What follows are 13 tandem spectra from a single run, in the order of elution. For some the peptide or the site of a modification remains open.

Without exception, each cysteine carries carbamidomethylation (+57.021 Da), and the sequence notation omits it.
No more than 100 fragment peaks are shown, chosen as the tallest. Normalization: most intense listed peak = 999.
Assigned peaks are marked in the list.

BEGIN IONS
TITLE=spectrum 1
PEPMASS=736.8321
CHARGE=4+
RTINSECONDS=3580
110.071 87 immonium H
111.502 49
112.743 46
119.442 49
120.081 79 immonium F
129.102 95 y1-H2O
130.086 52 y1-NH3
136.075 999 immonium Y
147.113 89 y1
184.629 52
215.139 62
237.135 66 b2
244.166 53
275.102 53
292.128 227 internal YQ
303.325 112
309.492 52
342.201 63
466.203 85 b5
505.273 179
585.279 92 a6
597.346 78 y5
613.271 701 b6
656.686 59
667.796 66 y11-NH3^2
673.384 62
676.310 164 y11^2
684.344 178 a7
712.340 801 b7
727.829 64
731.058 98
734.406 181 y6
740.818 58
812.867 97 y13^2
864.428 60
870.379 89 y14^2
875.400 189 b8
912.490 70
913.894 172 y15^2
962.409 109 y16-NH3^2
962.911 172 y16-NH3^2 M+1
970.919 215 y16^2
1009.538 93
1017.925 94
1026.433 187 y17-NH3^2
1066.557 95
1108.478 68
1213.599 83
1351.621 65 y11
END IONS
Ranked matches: {"HVDGGFVYQNSDCICDNEVHNAHKK at M+1": "near certain"}

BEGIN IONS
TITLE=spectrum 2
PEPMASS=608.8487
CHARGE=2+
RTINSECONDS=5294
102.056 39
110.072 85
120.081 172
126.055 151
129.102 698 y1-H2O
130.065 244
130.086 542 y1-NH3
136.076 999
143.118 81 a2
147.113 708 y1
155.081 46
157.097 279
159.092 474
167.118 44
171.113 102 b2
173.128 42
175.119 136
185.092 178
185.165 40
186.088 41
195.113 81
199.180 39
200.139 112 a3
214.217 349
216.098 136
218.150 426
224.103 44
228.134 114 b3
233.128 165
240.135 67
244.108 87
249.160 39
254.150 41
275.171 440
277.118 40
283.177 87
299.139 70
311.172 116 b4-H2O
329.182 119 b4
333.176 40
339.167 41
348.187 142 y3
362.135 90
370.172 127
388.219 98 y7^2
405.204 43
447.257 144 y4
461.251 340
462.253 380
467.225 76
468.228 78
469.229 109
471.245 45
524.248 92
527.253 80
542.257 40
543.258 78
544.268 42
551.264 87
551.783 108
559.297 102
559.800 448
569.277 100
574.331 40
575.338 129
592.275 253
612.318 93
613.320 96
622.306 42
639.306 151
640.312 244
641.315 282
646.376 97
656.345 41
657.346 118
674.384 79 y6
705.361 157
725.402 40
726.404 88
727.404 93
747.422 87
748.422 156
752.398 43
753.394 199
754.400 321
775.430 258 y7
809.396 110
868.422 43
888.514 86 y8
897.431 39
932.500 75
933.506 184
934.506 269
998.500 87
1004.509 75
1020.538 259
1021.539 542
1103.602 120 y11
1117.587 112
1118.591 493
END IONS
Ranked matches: {"IGGTITNIVNSK": "near certain"}

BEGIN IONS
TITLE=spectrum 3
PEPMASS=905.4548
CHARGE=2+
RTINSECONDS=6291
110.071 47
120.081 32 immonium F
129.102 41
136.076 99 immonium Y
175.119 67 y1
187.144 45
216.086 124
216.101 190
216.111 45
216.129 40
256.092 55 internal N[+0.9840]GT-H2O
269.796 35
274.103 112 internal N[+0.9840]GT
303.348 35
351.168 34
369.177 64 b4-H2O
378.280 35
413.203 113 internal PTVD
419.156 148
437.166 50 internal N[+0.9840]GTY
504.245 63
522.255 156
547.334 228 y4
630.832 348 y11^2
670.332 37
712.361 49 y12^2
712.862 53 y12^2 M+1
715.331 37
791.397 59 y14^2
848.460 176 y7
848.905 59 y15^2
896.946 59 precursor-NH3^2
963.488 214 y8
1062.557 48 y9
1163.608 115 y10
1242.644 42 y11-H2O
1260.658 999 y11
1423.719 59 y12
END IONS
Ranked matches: {"LN[+0.9840]GTYPTVDSVDKFPR": "very likely"}

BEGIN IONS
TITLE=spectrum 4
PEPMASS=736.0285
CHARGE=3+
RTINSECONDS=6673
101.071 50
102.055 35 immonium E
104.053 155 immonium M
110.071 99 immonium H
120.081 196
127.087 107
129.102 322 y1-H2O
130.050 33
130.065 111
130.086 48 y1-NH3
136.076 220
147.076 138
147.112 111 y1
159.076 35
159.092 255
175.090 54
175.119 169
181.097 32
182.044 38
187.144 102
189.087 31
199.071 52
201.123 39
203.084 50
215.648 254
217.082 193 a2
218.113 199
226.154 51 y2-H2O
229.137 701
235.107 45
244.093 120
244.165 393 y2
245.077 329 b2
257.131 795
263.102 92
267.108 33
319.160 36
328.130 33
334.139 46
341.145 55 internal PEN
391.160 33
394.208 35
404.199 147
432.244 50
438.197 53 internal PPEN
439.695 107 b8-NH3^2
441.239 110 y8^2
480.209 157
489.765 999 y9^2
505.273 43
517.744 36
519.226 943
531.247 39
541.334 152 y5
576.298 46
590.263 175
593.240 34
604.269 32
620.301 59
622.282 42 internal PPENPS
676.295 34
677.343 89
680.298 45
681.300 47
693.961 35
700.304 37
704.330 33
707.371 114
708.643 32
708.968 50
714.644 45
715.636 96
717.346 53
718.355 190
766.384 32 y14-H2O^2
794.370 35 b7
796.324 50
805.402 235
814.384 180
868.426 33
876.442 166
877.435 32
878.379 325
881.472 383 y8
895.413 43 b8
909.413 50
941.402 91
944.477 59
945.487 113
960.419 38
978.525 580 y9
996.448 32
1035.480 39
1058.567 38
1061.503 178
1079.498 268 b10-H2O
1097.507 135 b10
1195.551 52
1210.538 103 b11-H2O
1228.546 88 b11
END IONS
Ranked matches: {"N[+0.9840]ELGIEHTTTMPPENPSLPK": "very likely"}

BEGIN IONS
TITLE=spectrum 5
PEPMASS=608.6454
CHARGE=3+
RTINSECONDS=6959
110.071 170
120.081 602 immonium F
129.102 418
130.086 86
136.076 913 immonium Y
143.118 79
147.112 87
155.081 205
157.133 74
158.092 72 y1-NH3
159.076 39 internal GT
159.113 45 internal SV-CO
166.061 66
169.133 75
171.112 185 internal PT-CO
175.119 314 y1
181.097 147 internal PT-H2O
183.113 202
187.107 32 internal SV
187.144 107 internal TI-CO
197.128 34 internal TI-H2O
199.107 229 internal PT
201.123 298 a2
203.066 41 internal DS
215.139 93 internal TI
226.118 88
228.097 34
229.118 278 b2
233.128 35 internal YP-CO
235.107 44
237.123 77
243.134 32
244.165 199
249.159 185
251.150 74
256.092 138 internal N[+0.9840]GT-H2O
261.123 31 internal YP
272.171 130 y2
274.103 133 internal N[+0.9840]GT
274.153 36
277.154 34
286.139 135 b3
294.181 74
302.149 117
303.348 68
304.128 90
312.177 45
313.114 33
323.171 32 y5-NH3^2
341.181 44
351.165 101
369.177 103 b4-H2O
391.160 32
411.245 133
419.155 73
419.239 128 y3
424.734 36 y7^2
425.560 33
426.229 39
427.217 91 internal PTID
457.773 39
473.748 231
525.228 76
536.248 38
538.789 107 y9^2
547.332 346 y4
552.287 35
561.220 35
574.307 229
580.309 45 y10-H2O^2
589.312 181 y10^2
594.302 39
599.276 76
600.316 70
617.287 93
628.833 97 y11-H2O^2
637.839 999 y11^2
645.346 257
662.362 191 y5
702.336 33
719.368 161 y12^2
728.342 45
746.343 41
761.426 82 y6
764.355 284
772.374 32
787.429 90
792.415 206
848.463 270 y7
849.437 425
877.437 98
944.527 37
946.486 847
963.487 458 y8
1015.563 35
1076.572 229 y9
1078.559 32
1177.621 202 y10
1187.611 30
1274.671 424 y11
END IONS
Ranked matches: {"LN[+0.9840]GTYPTIDSVDKFPR": "very likely"}

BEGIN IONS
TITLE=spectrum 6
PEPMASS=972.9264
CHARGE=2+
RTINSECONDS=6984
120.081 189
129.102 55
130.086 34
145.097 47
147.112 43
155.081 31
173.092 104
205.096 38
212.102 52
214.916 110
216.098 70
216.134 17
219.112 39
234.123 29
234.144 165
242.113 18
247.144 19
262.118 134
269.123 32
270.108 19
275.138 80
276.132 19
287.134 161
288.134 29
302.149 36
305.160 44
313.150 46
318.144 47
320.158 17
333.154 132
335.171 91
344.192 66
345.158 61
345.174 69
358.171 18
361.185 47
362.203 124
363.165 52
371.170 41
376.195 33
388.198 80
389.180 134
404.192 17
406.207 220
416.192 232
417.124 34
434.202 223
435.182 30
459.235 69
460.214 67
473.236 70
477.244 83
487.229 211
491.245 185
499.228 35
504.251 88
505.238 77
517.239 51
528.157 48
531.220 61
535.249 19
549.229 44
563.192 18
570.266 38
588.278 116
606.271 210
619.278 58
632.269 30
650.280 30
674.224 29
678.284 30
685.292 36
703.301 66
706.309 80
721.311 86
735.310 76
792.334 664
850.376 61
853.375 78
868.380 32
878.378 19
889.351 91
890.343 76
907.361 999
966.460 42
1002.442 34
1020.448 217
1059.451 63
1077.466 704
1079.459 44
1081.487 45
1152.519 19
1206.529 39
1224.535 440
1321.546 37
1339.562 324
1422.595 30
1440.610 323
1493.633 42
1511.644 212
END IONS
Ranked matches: unidentified

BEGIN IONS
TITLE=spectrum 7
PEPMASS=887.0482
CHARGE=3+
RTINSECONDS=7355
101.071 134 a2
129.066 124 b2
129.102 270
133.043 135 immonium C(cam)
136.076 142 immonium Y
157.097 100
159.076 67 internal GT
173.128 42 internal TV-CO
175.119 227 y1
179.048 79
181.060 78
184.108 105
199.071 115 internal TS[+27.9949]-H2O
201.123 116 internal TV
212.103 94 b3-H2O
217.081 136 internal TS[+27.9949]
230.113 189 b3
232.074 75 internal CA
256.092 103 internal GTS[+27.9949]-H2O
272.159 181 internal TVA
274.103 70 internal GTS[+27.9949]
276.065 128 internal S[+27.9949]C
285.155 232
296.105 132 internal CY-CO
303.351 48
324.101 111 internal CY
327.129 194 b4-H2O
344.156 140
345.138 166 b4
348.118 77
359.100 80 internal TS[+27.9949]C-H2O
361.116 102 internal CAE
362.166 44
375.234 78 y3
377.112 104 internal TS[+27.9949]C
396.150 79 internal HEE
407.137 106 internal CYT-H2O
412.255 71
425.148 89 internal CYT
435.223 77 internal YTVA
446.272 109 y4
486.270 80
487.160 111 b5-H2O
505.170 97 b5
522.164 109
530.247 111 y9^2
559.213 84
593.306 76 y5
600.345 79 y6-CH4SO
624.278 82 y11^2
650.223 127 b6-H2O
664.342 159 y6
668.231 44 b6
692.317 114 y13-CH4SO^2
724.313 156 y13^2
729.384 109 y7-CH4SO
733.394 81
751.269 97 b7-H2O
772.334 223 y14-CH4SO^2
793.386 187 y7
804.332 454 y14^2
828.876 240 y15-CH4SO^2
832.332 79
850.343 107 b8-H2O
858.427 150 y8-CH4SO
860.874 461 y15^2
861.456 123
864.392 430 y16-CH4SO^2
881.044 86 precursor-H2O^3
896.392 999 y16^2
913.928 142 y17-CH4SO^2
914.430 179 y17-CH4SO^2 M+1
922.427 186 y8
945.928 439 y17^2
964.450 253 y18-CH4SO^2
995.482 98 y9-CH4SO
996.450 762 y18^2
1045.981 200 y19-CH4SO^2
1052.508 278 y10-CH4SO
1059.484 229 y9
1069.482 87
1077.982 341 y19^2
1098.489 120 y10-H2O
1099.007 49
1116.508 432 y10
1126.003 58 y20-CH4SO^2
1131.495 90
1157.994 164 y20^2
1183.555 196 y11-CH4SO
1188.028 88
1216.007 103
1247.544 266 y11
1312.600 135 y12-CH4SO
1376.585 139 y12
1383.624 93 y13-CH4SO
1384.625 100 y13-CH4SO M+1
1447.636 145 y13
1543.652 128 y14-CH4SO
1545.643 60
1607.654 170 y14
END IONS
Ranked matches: {"AGTS[+27.9949]CYTVALCAEMGHEEAM[+15.9949]ASIR": "very likely"}

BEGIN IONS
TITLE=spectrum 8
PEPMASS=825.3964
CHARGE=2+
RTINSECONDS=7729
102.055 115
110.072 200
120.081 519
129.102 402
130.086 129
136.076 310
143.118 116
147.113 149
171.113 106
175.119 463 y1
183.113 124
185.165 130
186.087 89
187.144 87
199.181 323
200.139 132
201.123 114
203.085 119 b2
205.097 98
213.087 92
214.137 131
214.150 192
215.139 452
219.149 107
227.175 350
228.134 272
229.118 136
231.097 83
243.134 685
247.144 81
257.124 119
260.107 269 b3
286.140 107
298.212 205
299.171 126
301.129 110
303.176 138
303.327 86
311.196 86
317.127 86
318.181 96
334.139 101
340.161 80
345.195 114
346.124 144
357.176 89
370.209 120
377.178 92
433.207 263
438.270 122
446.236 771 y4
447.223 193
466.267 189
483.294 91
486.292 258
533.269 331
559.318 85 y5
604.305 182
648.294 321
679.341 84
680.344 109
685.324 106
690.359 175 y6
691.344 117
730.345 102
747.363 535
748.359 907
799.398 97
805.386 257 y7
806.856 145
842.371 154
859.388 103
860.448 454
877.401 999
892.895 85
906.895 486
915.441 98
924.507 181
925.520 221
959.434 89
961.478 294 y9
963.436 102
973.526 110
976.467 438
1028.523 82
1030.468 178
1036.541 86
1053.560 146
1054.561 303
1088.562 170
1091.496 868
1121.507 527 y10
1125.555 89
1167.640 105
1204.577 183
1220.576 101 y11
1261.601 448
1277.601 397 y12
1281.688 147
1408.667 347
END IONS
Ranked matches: {"AMGLGVCGVDMIPSSR": "very likely"}

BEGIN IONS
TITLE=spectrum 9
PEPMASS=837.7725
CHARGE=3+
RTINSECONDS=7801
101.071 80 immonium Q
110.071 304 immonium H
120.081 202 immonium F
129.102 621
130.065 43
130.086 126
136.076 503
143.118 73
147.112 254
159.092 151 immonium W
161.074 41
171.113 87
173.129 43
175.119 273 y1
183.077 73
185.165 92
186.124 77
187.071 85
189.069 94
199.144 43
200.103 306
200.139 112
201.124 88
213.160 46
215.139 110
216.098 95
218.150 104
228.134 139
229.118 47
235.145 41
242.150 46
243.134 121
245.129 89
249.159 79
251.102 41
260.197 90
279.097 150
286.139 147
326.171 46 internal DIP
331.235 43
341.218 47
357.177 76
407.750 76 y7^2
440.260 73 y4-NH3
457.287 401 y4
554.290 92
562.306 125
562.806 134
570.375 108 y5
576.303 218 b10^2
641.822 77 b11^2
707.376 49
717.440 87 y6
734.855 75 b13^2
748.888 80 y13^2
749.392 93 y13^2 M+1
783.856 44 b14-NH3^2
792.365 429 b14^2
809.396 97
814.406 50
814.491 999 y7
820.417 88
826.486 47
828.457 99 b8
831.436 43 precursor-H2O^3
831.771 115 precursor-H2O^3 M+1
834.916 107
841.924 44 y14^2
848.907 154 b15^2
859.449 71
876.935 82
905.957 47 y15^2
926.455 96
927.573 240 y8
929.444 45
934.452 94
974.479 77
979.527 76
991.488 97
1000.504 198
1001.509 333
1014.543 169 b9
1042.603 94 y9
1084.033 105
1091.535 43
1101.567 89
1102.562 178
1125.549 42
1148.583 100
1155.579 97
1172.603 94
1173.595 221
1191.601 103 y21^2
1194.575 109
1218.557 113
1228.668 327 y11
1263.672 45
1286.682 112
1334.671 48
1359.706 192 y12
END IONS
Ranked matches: {"KSGINSLQWHMGEDIPFIPGKR at M+1": "near certain"}

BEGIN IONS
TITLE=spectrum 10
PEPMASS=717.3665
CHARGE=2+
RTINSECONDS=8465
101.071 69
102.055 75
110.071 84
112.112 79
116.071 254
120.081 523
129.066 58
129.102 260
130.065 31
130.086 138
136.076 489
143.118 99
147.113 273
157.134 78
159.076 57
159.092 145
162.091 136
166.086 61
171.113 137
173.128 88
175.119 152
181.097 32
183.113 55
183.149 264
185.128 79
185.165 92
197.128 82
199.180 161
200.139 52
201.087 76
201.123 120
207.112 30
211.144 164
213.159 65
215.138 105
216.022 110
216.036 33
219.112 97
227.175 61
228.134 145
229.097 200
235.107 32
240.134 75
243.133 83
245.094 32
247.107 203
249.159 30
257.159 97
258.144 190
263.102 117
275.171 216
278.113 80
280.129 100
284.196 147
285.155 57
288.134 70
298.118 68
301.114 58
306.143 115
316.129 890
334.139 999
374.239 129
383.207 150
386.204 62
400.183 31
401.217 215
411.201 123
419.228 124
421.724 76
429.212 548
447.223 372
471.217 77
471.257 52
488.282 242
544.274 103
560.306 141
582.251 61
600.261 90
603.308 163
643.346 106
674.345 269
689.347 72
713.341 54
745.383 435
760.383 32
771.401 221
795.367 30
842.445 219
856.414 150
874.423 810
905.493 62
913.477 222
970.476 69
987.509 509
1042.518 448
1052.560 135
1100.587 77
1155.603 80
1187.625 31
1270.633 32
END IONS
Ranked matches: none found

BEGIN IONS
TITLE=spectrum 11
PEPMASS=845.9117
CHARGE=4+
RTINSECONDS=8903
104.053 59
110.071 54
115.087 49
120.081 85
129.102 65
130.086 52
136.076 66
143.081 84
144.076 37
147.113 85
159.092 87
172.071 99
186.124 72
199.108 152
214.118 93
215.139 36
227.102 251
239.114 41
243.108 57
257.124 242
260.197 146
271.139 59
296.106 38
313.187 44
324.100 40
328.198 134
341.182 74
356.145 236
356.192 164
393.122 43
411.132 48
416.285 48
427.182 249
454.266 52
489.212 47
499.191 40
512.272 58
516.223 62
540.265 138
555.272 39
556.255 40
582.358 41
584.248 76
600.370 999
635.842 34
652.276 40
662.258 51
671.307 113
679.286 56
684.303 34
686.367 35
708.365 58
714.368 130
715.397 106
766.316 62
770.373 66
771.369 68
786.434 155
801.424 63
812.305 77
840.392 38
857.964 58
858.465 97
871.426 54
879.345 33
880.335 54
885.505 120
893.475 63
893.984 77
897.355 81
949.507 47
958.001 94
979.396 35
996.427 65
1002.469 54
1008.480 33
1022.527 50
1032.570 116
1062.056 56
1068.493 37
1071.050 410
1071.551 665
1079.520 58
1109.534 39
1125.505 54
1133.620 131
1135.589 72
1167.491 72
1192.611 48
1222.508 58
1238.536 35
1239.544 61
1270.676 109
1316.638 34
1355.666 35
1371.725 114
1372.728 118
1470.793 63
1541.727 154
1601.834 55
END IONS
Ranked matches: no peptide assigned

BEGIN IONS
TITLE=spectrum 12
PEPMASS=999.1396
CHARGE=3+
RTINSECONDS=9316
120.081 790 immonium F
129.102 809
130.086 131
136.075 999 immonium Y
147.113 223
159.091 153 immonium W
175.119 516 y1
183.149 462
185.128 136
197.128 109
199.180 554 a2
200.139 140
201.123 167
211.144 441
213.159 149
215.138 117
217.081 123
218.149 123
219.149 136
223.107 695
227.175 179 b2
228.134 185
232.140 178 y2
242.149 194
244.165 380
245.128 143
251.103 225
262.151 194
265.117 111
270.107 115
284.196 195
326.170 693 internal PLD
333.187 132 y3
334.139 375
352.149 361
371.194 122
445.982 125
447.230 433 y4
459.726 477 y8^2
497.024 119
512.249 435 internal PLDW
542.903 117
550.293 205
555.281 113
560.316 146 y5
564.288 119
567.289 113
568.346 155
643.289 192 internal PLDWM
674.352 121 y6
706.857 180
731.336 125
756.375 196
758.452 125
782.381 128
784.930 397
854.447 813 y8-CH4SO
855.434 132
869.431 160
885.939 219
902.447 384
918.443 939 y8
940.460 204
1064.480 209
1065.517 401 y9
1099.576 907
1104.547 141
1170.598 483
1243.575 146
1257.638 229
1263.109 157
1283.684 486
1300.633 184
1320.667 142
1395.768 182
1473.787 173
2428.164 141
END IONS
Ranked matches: {"LLPLDWMPLSEQYN[+0.9840]NDFPM[+15.9949]NLNTGR": "long shot", "LLPLDWMPLSEQYNN[+0.9840]DFPM[+15.9949]NLNTGR": "long shot", "LLPLDWMPLSEQYNNDFPM[+15.9949]NLNTGR at M+1": "long shot", "LLPLDWMPLSEQ[+0.9840]YNNDFPM[+15.9949]NLNTGR": "long shot"}
Deamidation and a 13C precursor both add about 1 Da.

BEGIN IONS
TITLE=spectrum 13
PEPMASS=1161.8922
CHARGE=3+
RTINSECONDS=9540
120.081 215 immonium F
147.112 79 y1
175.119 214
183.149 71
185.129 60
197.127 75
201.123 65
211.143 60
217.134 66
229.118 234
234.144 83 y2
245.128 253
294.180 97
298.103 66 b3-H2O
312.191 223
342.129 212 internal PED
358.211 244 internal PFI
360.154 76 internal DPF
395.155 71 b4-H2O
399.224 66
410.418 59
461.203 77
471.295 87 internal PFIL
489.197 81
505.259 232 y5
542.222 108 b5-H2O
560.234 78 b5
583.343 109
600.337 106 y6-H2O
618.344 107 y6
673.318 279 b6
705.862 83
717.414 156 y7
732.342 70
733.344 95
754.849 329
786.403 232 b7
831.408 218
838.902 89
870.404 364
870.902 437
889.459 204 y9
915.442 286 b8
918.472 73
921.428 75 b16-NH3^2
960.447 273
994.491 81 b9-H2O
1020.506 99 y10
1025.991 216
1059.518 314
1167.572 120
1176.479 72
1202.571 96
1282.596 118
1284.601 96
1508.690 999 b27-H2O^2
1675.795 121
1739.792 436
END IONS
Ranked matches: {"EADPFILEPMMKVEVEVPEDYMGDVIGDVSK at M+2": "very likely"}

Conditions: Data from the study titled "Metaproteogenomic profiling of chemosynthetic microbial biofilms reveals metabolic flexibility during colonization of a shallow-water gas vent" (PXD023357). Proteins extracted in Laemmli buffer with DTT, sonication, 95 °C, then urea; SDS-PAGE in-gel tryptic digest; label-free nanoLC-MS/MS on C18 with Q Exactive HF, data-dependent top-20 HCD; X!Tandem search against metagenomes. Conditions of this sample: organism: microbial mat metagenome (Epsilon- and Gammaproteobacteria); material: filamentous microbial biofilm; setting: shallow-water marine gas vent, about 3 m depth; extract: total protein, Laemmli buffer and urea, in-gel trypsin digest; method: label-free nanoLC-MS/MS, C18, Q Exactive HF, data-dependent acquisition. The digest was prepared with trypsin.